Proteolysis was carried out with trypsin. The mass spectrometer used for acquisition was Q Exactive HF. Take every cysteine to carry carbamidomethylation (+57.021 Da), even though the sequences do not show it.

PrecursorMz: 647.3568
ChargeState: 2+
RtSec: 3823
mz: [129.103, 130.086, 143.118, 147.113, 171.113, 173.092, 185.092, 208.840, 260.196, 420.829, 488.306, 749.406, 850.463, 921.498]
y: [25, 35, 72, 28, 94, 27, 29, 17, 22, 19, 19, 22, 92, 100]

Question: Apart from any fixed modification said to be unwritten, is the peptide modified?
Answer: No reportable modification.

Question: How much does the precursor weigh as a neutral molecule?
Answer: First m/z − 1.00728, then × 2: 1292.699 Da.

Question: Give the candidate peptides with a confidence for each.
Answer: {"VATTATNFDILK": "near certain"}

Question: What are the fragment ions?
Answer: 921.498 -> y8; 171.113 -> b2; 850.463 -> y7; 143.118 -> a2; 130.086 -> y1-NH3; 147.113 -> y1; 173.092 -> int AT; 129.103 -> y1-H2O; 260.196 -> y2; 749.406 -> y6; 488.306 -> y4

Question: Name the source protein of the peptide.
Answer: Cell cycle protein GpsB (gpsB, Q8DVL1), residues 85 to 96.

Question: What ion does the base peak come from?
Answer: m/z 921.498 = y8; the last 8 residues (ATNFDILK), charge 1+.

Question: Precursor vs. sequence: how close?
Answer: Calculated m/z 647.3561 implies an error of +1.1 ppm.